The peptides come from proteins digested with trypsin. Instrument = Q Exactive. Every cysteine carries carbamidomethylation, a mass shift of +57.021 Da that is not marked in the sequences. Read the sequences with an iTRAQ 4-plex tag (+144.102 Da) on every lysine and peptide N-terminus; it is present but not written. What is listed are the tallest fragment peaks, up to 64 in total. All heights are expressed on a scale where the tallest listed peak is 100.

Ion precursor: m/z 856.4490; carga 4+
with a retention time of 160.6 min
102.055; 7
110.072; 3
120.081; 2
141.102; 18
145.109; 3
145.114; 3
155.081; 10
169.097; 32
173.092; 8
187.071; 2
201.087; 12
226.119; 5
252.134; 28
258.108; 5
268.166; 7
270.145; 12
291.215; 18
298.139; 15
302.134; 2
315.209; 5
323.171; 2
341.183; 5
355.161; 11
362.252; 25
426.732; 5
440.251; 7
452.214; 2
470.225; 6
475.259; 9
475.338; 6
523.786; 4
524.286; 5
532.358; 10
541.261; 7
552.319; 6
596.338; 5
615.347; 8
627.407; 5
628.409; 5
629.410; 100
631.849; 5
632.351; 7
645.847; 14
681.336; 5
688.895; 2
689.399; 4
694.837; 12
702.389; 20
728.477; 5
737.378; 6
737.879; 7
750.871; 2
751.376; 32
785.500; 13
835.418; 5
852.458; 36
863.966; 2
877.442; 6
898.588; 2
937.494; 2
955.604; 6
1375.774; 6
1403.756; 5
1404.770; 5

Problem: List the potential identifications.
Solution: WQRPAS[+79.9663]PPPFLPATAEAEPAEGLGVPGLAK
Assignment confidence: 99%
Competing matches: nothing close

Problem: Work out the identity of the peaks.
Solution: imm. E (102.055); imm. F (120.081); internal PA-CO (141.102); whole tag (145.109); internal PG (155.081); internal PA (169.097); internal AT (173.092); internal EG (187.071); internal AE (201.087); internal PAT-H2O (252.134); internal AEG (258.108); internal PGL (268.166); internal PAT (270.145); y(1) (291.215); internal AEP (298.139); internal TAE (302.134); y(5)^2+ (315.209); internal PATA (341.183); internal PAEG (355.161); y(2) (362.252); b(6)-H3PO4^2+ (426.732); internal PATAE (470.225); b(7)-H3PO4^2+ (475.259); y(3) (475.338); b(8)-H3PO4^2+ (523.786); b(8)-H3PO4^2+ M+1 (524.286); y(4) (532.358); internal PATAEA (541.261); internal PPPFL (552.319); b(3) (615.347); y(5) (629.410); b(10)-H3PO4^2+ (645.847); b(10)^2+ (694.837); b(11)-H3PO4^2+ (702.389); y(6) (728.477); b(11)^2+ (751.376); y(7) (785.500); b(13)^2+ (835.418); b(6)-H3PO4 (852.458); y(8) (898.588); y(9) (955.604)

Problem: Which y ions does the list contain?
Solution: y1, y2, y3, y4, y5, y6, y7, y8 and y9.

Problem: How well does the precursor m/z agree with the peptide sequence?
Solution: The computed m/z is 856.4493; the error is therefore -0.3 ppm.